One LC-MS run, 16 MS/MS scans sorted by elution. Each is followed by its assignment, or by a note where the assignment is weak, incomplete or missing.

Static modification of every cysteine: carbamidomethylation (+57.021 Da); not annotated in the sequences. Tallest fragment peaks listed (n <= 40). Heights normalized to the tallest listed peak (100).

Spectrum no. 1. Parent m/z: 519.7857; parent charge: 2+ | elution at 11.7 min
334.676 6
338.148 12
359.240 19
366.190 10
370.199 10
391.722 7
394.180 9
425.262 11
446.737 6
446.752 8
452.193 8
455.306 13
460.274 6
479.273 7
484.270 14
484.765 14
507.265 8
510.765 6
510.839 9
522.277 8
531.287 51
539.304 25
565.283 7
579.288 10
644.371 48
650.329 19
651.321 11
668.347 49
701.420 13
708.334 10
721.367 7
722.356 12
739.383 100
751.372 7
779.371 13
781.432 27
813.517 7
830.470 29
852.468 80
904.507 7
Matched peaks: {"y5 2+": 334.68, "y6 2+": 370.20, "y3": 425.26, "y4-NH3": 522.28, "y4": 539.30, "y5-NH3": 651.32, "y5": 668.35, "y6-H2O": 721.37, "y6-NH3": 722.36, "y6": 739.38, "b7": 751.37, "y7": 852.47}
Sequence: SVIAENHIR 0.98

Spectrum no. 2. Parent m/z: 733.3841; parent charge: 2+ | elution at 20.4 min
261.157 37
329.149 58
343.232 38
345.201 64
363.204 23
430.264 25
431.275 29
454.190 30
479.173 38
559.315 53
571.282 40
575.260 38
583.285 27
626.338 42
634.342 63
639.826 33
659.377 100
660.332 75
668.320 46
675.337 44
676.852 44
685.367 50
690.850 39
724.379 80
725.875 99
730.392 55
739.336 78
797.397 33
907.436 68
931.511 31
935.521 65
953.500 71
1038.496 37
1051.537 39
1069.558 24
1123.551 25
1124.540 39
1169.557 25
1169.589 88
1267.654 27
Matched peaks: {"y3": 343.23, "y4": 430.26, "y5": 559.32, "y12 2+": 634.34, "b13 2+": 660.33, "precursor-H2O 2+": 724.38, "y9": 953.50, "b11": 1123.55, "y12": 1267.65}
Sequence: PTVTNGTHVESPVK 0.65 / other 0.35

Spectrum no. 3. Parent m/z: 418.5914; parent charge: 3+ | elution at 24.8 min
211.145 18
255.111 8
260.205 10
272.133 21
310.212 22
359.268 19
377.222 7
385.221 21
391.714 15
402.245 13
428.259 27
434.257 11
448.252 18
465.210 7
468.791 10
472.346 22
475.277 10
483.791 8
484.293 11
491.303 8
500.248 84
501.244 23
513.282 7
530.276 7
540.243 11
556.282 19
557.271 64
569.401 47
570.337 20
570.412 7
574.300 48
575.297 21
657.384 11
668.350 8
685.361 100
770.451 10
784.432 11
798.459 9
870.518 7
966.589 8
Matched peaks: {"int PL": 211.15, "b2-NH3": 255.11, "b2": 272.13, "int PLV": 310.21, "y3": 359.27, "b3": 385.22, "b7 2+": 391.71, "b8 2+": 448.25, "y4": 472.35, "b4": 500.25, "b5-NH3": 540.24, "b5": 557.27, "y5": 569.40, "b6": 685.36}
Sequence: DRLDGKPLVIK 0.98

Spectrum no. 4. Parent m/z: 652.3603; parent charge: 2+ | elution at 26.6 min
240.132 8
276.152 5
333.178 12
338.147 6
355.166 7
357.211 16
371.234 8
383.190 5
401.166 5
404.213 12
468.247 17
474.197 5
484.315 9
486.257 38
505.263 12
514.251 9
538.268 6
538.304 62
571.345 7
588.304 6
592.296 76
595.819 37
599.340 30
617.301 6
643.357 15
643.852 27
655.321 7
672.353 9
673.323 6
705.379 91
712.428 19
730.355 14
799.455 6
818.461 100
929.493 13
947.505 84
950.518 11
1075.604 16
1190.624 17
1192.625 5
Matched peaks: {"b3": 357.21, "b4-H2O": 468.25, "int KELL": 484.32, "b4": 486.26, "y10 2+": 538.30, "a5": 571.35, "y6": 592.30, "y11 2+": 595.82, "b5": 599.34, "precursor-H2O 2+": 643.36, "precursor-NH3 2+": 643.85, "y7": 705.38, "b6": 712.43, "y8": 818.46, "y9-H2O": 929.49, "y9": 947.51, "y10": 1075.60, "y11": 1190.62}
Sequence: IDKELLTTAGDK 0.95

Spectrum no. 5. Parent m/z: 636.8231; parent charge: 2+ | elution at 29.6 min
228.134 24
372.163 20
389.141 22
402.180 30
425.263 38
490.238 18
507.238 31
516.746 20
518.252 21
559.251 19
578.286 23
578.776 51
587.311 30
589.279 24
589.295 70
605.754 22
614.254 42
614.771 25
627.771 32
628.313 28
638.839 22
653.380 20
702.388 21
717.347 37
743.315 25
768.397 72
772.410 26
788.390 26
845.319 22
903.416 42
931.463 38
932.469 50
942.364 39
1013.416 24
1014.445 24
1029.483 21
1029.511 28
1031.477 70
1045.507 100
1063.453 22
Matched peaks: {"b2": 228.13, "y3": 425.26, "y9-H2O 2+": 578.29, "y9-NH3 2+": 578.78, "precursor-NH3 2+": 628.31, "y5": 653.38, "y6": 768.40, "y7": 931.46, "y8": 1045.51}
Sequence: VQNYDLDLHR 0.90

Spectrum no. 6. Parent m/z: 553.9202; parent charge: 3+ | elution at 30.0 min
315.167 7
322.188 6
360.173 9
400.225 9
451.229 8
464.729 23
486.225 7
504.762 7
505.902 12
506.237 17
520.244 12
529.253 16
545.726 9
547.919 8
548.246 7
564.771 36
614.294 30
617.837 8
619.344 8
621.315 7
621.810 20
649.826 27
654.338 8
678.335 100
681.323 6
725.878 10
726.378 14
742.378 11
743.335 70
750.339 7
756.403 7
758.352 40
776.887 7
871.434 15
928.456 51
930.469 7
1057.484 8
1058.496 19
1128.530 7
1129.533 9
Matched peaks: {"int EGK": 315.17, "y2": 322.19, "y3": 451.23, "y7 2+": 464.73, "y8-H2O 2+": 520.24, "y8 2+": 529.25, "precursor-H2O 3+": 547.92, "precursor-NH3 3+": 548.25, "y4": 614.29, "y5": 743.34, "y6": 871.43, "y7": 928.46, "y8": 1057.48}
Sequence: GACGGLSEGKEYEFR 0.99

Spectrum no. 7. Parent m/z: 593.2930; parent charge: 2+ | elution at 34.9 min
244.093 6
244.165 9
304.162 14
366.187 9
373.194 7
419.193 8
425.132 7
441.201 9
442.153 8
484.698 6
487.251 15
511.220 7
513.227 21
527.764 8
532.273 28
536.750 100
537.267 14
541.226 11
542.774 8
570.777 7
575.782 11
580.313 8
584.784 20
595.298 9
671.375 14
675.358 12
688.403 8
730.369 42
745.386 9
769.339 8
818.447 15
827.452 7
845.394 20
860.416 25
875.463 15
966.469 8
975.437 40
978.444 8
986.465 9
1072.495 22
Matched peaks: {"y2": 304.16, "y3": 419.19, "y4": 532.27, "b4": 541.23, "precursor-NH3 2+": 584.78, "y7": 875.46}
Sequence: FYTEILDER 0.85 / other 0.15

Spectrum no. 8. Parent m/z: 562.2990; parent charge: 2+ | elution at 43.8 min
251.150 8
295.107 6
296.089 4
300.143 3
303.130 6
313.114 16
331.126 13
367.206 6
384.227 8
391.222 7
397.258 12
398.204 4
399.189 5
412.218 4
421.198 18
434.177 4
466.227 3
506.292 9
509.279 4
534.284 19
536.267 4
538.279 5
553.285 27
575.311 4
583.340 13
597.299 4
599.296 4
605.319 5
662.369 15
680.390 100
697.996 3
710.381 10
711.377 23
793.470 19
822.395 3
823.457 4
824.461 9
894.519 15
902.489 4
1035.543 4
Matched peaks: {"int HL": 251.15, "a3": 303.13, "b3-H2O": 313.11, "b3": 331.13, "y3": 397.26, "int PWH": 421.20, "int IPWH": 534.28, "precursor-H2O 2+": 553.29, "y4": 583.34, "y5": 680.39, "y6": 793.47, "y7": 894.52}
Sequence: DNTIPWHLK 0.95

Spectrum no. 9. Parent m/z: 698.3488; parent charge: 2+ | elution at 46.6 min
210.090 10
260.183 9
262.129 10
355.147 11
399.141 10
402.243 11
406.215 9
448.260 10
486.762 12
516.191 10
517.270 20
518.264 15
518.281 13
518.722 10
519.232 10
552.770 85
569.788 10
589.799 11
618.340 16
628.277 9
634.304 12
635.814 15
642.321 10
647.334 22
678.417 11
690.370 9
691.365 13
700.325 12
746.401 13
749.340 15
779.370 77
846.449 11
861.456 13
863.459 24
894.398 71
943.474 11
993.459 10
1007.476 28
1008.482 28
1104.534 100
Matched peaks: {"y3": 402.24, "y4": 517.27, "y9 2+": 552.77, "y10 2+": 634.30, "b6-H2O": 746.40, "y6": 779.37, "y7": 894.40, "y8": 1007.48, "y8 isotope": 1008.48, "y9": 1104.53}
Sequence: KYPIDFDDNIR 0.99

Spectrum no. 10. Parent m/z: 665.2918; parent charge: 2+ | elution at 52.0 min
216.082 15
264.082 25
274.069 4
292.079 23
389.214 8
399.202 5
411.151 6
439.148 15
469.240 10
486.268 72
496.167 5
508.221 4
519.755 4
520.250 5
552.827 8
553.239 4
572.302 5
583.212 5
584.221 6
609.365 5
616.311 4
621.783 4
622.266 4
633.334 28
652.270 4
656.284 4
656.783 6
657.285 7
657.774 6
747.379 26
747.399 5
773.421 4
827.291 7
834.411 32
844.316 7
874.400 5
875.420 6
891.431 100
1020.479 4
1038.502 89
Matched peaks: no ion series assigned
Sequence: unassigned

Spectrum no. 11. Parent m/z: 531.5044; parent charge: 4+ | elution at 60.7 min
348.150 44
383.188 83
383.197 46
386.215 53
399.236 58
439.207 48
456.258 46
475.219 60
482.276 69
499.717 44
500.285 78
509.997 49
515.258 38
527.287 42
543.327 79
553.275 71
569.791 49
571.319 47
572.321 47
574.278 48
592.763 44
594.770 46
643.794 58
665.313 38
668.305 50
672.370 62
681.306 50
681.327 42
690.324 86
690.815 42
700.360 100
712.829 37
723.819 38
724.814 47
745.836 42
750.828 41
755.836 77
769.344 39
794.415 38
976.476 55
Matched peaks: no ion series assigned
Sequence: no reliable match

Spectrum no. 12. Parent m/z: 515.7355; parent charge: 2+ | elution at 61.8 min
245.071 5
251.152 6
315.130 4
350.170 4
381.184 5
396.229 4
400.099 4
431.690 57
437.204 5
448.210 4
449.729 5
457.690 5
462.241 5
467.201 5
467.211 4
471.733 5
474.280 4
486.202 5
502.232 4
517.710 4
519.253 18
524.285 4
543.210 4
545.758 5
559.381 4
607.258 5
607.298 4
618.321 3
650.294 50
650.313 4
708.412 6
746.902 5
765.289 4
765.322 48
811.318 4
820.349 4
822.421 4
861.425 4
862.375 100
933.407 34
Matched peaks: no ion series assigned
Sequence: not identified

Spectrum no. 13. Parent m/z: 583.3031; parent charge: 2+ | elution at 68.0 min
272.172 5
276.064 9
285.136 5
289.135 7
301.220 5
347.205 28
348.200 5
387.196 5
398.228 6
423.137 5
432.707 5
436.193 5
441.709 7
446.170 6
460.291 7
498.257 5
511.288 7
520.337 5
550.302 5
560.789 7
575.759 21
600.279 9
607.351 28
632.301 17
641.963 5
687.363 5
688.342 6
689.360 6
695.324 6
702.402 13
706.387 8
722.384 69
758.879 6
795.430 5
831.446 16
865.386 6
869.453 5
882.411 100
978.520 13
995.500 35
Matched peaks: {"int CD": 276.06, "y3": 347.21, "int CDF": 423.14, "y7-H2O 2+": 432.71, "y7 2+": 441.71, "y4": 460.29, "y8 2+": 498.26, "y5": 607.35, "y6": 722.38, "y7-NH3": 865.39, "y7": 882.41, "y8": 995.50}
Sequence: GLLCDFITAR 0.95

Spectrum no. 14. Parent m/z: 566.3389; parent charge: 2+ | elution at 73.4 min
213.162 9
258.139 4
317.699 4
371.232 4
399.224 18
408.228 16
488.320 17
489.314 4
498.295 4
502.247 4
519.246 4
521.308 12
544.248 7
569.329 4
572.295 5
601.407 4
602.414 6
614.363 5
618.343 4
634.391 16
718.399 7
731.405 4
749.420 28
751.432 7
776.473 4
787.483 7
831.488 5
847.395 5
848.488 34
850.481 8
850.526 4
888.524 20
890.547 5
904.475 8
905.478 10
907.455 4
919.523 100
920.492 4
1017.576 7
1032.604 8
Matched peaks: {"b2": 213.16, "y6 2+": 317.70, "int IAVD": 399.22, "y4": 408.23, "b5": 498.30, "y5": 521.31, "y6": 634.39, "y7-H2O": 731.41, "y7": 749.42, "y8": 848.49, "y9": 919.52, "y10": 1032.60}
Sequence: VIAVDLIGFGK 0.90

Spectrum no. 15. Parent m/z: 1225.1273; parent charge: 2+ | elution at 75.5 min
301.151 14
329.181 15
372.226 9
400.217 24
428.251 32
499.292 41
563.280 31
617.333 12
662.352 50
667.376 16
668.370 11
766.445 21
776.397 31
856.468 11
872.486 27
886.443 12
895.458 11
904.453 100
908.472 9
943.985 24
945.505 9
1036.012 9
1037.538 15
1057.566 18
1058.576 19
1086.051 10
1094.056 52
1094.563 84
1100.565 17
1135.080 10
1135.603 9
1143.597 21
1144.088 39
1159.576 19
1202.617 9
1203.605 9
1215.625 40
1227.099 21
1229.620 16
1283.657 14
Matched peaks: no ion series assigned
Sequence: no confident match

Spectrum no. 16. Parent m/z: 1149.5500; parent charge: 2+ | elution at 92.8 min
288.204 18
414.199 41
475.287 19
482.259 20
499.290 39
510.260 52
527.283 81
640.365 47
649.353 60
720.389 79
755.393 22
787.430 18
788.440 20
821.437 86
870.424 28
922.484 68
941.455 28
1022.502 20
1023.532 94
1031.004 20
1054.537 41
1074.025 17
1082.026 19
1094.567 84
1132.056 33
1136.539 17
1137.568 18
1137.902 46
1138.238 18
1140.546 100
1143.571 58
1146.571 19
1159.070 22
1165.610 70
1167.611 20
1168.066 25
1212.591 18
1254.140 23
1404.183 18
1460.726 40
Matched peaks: no ion series assigned
Sequence: none found

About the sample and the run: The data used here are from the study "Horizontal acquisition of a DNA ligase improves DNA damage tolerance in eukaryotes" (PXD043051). The sample was sourced from Adineta vaga. The sample: material: whole animal soluble protein extract. Protease: trypsin. Instrument of acquisition: timsTOF Pro.